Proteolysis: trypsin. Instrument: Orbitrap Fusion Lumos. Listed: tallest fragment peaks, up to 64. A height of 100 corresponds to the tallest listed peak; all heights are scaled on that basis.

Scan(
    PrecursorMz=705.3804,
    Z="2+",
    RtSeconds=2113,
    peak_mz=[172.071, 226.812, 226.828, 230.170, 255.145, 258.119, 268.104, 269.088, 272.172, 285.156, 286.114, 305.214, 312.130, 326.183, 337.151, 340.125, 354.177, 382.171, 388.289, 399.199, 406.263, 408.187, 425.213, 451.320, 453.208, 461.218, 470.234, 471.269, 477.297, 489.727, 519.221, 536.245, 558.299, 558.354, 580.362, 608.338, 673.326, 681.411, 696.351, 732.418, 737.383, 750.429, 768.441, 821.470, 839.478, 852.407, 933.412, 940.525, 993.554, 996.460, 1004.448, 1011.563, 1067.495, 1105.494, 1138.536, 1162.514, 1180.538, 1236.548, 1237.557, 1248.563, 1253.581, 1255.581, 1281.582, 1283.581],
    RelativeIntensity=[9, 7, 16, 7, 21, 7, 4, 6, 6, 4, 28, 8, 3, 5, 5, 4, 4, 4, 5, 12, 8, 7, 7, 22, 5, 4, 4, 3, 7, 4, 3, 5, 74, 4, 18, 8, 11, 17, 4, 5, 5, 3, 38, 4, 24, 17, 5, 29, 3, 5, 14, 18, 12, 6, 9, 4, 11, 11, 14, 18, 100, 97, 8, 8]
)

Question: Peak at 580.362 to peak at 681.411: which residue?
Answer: The gap comes to 101.049. The residue that fits is threonine (T), residue mass 101.048.

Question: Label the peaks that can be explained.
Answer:
451.320	y1 +K(+304.21)
580.362	y2 +E
681.411	y3 +T
768.441	y4 +S
839.478	y5 +A
940.525	y6 +T
1011.563	y7 +A
172.071	b2 +NG
286.114	b3 +N
399.199	b4 +L
470.234	b5 +A
750.429	y4-H2O
821.470	y5-H2O
993.554	y7-H2O
268.104	b3-H2O
269.088	b3-NH3
382.171	b4-NH3
453.208	b5-NH3
258.119	a3
285.156	int(GNL)
305.214	intact tag

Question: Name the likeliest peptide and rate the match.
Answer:
1) NGNLATASTEK(+304.21), confident

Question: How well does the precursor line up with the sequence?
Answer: m/z calculated: 705.3814. Resulting error: -1.4 ppm.

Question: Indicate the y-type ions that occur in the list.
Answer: y1, y2, y3, y4, y5, y6 and y7.